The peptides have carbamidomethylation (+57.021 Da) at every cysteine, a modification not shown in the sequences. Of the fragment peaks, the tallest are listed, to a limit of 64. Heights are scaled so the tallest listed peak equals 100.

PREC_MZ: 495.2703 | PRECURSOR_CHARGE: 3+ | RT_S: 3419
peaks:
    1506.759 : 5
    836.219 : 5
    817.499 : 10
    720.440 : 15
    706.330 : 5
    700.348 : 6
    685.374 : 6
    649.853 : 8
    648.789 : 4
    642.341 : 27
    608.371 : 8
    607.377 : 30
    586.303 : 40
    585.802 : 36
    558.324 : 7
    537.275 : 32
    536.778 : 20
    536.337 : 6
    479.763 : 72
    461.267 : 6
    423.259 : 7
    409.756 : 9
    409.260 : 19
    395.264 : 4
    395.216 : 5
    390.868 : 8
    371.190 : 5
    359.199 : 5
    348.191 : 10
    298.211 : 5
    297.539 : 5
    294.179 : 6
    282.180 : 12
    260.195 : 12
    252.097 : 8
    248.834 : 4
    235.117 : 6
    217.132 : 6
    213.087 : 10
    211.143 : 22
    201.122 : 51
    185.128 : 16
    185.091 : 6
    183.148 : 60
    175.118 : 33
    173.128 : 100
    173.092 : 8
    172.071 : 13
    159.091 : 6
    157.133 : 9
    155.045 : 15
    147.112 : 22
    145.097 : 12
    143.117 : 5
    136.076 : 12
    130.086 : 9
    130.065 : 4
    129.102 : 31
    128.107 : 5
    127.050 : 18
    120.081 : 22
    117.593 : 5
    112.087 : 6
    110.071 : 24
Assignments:
ion	m/z
y1	175.12
y8^2+	479.76
y9^2+	537.28
y10^2+	585.80
y10^3+	390.87
y11^2+	642.34
b2	201.12
y5-NH3	700.35
a2	173.13
internal AGIE	371.19
imm(R-NH3)	112.09
imm(W)	159.09
y10^2+ M+1	586.30
ID: TVLPDAGIEAWRR, firm, 99%
Formula: C66H106N20O19
Theoretical neutral mass: 1482.7943 Da
Matched intensity: 42%
Bonds covered: 5 of 12
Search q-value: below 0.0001
Measured neutral mass: 1482.789 Da

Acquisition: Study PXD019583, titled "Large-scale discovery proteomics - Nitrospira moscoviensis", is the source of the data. Sample from Nitrospira moscoviensis. Conditions of this sample: run type: fraction series; strain: M-1; genome: NZ_CP011801.1; material: cells; medium: NOB mineral salts medium with nitrite; setting: membrane bioreactor, steady state; extract: soluble protein fraction, high pH reversed-phase fractionated; fraction: high pH fraction 8. Proteins were cut into peptides with trypsin. Spectrometer: Q Exactive.